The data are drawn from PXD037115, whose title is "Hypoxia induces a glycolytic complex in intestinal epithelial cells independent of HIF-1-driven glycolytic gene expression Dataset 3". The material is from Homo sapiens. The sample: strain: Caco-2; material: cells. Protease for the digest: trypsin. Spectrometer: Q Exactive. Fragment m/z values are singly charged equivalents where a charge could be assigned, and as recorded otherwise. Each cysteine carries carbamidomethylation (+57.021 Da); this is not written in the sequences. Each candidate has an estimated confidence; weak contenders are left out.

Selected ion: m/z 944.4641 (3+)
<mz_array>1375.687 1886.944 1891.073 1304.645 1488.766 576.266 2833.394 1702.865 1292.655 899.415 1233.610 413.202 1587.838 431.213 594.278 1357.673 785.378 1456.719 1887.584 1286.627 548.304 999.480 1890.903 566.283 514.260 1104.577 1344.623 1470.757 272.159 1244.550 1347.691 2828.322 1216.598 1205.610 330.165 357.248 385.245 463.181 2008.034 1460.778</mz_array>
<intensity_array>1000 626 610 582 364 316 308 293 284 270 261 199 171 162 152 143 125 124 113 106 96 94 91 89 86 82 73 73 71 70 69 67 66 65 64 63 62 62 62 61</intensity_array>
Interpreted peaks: y_4 514.260, y_7 +DGV 785.378, y_8 +N 899.415, y_11 +DMV 1244.550, y_13 +LV 1456.719, b_3 +TLG 272.159, b_4 +L 385.245, b_5 +Y 548.304, b_10 1104.577, b_11 +E 1233.610, b_12 +A 1304.645, b_13 +A 1375.687, b_14 +L 1488.766, b_15 +V 1587.838, b_16 +D 1702.865, b_11-NH3 1216.598, b_12-H2O 1286.627, b_13-H2O 1357.673, b_14-H2O 1470.757, a_4 357.248, a_11 1205.610, a_13 1347.691, a_14 1460.778
Likeliest peptide: TLGLYGKDQQEAALVDMVNDGVED(-h2o)LR (20%); or TLGLYGKDQQEAALVDMVNDGVE(-h2o)DLR (15%); or TLGLYGKDQQEAALVDMVND(-h2o)GVEDLR (5%); or something else (60%)